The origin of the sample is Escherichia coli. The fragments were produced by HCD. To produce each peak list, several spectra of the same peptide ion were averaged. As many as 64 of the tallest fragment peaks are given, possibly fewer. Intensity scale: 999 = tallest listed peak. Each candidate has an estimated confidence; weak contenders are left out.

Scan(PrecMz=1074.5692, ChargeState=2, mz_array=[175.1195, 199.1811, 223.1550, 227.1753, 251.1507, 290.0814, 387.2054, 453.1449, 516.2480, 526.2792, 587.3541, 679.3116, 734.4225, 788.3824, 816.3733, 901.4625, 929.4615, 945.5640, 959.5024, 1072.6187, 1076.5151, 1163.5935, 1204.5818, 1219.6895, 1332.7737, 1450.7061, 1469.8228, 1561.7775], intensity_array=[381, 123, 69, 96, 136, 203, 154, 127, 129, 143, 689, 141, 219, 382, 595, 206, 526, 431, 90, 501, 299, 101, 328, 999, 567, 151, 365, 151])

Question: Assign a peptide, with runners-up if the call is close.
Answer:
1. LLC(cam)EYHLFQPLFPTITR	firm

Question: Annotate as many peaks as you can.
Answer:
175.1195  y1
199.1811  a2
223.1550  int HL-CO
227.1753  b2
251.1507  int HL
290.0814  int C(cam)E
387.2054  b3
453.1449  int C(cam)EY
516.2480  b4
526.2792  int HLFQ
587.3541  y5
679.3116  b5
734.4225  y6
788.3824  a6
816.3733  b6
901.4625  a7
929.4615  b7
1072.6187  y9
1076.5151  b8
1204.5818  b9
1219.6895  y10
1332.7737  y11
1469.8228  y12
1561.7775  b12

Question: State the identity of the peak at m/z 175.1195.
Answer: It is y1 at m/z 175.1195: the last residue (R), charge 1+.